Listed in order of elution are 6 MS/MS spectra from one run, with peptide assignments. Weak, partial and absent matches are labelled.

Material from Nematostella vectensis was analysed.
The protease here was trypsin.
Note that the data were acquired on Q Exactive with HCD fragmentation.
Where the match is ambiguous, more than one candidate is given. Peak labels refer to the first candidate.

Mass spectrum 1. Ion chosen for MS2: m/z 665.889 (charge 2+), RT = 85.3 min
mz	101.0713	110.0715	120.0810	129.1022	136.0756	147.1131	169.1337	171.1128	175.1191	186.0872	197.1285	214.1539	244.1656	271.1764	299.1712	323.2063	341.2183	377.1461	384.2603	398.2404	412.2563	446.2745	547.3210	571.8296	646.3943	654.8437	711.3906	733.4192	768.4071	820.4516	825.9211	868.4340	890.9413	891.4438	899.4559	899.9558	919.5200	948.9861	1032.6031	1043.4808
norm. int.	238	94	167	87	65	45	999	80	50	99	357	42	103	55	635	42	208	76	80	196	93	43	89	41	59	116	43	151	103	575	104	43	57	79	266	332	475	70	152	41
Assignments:
ion	m/z
b3	299.17
y8	820.45
y9	919.52
imm(Q)	101.07
int(QIV)	341.22
int(GQIV)	398.24
y10	1032.60
y7	733.42
b4	412.26
y5	547.32
a4	384.26
b2	171.11
y6	646.39
a3	271.18
y1	175.12
y4	446.27
y11-18^2	571.83
Proposed peptides:
1. IGQIVSSVTASLR 99%
Modified residues: none; Formula: C57H103N17O19; Share of listed intensity explained: 48%; Cleavages seen: 9 of 12; Neutral mass: 1329.763 Da

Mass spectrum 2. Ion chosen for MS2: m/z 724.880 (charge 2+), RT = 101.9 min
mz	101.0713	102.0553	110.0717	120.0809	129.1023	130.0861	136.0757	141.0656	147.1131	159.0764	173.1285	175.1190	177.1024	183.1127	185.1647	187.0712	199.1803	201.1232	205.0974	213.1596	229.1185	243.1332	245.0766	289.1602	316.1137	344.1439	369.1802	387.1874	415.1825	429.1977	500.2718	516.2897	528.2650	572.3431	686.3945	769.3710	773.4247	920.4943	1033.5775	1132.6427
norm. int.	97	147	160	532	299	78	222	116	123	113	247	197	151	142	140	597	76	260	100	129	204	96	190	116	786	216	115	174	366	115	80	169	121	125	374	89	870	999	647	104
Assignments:
ion	m/z
y8	920.49
y7	773.42
b3	316.11
y9	1033.58
b2	187.07
imm(F)	120.08
y6	686.39
b4	415.18
int(EV-28)	201.12
int(DEV)	344.14
int(EV)	229.12
y1	175.12
int(DE)	245.08
a4	387.19
y4	516.29
imm(E)	102.06
int(VL-28)	185.16
int(VL)	213.16
b5	528.27
y2	289.16
a2	159.08
y10	1132.64
a5	500.27
Proposed peptides:
1. ADEVLFSGLNINR as its M+1 isotope 99%
Modified residues: none; Formula: C63H102N18O21; Share of listed intensity explained: 76%; Cleavages seen: 9 of 12; Protein: Uncharacterized protein (NEMVEDRAFT_v1g211304, A7SF37); Species: Nematostella vectensis; Neutral mass: 1447.745 Da (M+1 peak)

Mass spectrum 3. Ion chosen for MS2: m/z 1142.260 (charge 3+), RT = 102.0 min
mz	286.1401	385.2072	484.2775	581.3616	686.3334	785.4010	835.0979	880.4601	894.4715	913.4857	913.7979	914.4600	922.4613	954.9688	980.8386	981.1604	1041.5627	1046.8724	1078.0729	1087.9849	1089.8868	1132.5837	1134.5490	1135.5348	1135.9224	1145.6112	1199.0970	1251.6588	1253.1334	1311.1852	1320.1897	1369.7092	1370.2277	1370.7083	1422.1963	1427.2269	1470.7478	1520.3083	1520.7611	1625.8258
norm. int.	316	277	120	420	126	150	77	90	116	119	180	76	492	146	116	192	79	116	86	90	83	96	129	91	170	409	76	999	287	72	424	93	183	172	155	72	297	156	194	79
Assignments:
ion	m/z
y21^2	1251.66
b9	922.46
y22^2	1320.19
y4	581.36
y19^2	1145.61
b3	286.14
y25^2	1470.75
b4	385.21
precursor-18^3	1135.92
b26^2	1422.20
b8	785.40
b11	1134.55
b7	686.33
b5	484.28
a9	894.47
y27^3	1046.87
y23^2	1369.71
y28^3	1089.89
y28-17^2	1625.83
y17^2	1041.56
b22^2	1199.10
y22-18^2	1311.19
y24^2	1427.23
Proposed peptides:
1. GVEVVSDVHPDHAHILSYQALEFLADLHRR as its M+1 isotope 90%
Modified residues: none; Formula: C153H235N45O45; Share of listed intensity explained: 69%; Cleavages seen: 12 of 29; Protein: Malate synthase (NEMVEDRAFT_v1g160432, A7RM90); Species: Nematostella vectensis; Neutral mass: 3423.758 Da (M+1 peak)

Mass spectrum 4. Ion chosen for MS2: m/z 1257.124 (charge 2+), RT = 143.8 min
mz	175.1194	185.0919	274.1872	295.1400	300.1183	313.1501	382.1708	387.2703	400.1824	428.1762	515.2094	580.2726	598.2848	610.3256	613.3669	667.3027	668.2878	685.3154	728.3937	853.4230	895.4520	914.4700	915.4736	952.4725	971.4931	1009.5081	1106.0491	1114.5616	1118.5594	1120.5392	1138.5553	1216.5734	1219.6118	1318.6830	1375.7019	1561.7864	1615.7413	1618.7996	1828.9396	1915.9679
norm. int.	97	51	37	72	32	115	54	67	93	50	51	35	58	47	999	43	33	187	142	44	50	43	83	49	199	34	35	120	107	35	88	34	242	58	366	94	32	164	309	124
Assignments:
ion	m/z
y5	613.37
y12	1375.70
y16	1828.94
y10	1219.61
y8	971.49
b7	685.32
y14	1618.80
y6	728.39
y17	1915.97
y20^2	1114.56
int(PSQ)	313.15
y9	1118.56
y1	175.12
y13	1561.79
int(PSQS)	400.18
b11	1138.56
int(PSQ-18)	295.14
y3	387.27
y11	1318.68
b6	598.28
int(PS)	185.09
int(DPSQ)	428.18
b9	895.45
b10	952.47
b7-18	667.30
y7	914.47
y2	274.19
y20-17^2	1106.05
b6-18	580.27
b11-18	1120.54
b7-17	668.29
int(DPS)	300.12
Proposed peptides:
1. AVDPSQSPLGWGVTFGWDPELVR 99%
Modified residues: none; Formula: C116H169N29O34; Share of listed intensity explained: 92%; Cleavages seen: 16 of 22; Neutral mass: 2512.233 Da

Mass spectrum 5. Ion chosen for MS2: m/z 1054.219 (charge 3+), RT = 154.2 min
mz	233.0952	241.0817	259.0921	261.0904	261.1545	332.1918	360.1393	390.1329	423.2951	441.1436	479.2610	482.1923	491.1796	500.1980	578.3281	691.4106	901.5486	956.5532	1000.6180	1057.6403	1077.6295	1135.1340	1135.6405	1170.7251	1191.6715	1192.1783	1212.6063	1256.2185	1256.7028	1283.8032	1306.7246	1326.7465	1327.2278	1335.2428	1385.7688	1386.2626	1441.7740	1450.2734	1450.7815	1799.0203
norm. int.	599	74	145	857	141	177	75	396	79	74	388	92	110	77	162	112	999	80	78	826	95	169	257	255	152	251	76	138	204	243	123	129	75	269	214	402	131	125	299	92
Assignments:
ion	m/z
y8	901.55
b2	261.09
y10	1057.64
a2	233.10
y25^2 isotope	1386.26
b3	390.13
y4	479.26
y24^2	1335.24
y20^2 isotope	1135.64
y11	1170.73
y21^2 isotope	1192.18
y12	1283.80
y25^2	1385.77
y3	332.19
y20^2	1135.13
y5	578.33
y21^2	1191.67
int(EE)	259.09
y2	261.15
y22^2	1256.22
y26-17^2	1441.77
y23^2	1306.72
y6	691.41
b4	491.18
y19^2	1077.63
y16	1799.02
y17^2	956.55
int(VPLL)	423.30
y9	1000.62
int(EET)	360.14
int(EE-18)	241.08
Proposed peptides:
1. MEETGTELDELLEEEKLIGVPLLVFANK as its M+1 isotope 99%
Modified residues: none; Formula: C141H231N31O48S; Share of listed intensity explained: 88%; Cleavages seen: 20 of 27; Protein: ADP-ribosylation factor-like protein 3 (NEMVEDRAFT_v1g218041, A7SVC4); Species: Nematostella vectensis; Neutral mass: 3159.635 Da (M+1 peak)

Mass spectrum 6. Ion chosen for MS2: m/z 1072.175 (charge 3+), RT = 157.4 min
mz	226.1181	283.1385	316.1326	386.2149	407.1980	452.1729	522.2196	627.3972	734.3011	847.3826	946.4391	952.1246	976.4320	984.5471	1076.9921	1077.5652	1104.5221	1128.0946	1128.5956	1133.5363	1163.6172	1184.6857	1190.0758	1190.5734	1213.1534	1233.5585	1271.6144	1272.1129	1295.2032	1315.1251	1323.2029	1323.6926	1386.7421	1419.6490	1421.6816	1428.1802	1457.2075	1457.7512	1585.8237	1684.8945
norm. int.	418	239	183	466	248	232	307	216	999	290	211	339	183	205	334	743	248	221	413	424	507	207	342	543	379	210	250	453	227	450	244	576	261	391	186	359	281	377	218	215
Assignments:
ion	m/z
y6	734.30
y19^2 isotope	1190.57
y20^2 isotope	1272.11
y21^2	1315.13
y18^2	1133.54
y11	1419.65
y19^2	1190.08
y17^2	1076.99
y4	522.22
y7	847.38
y20^2	1271.61
y9	1104.52
y3	407.20
int(GPQ)	283.14
y10	1233.56
y8	976.43
Proposed peptides:
1. AVMGPQSYLLNTFEELWEKELPDDMEK as its M+2 isotope 60%
2. AVMGPQ(+0.98)SYLLNTFEELWEKELPDDMEK as its M+1 isotope 40%
A deamidated peptide is hard to tell from a heavier isotope of the unmodified one.
Protein: Major vault protein (NEMVEDRAFT_v1g238247, A7RH80); Species: Nematostella vectensis; Neutral mass: 3213.503 Da (M+2 peak)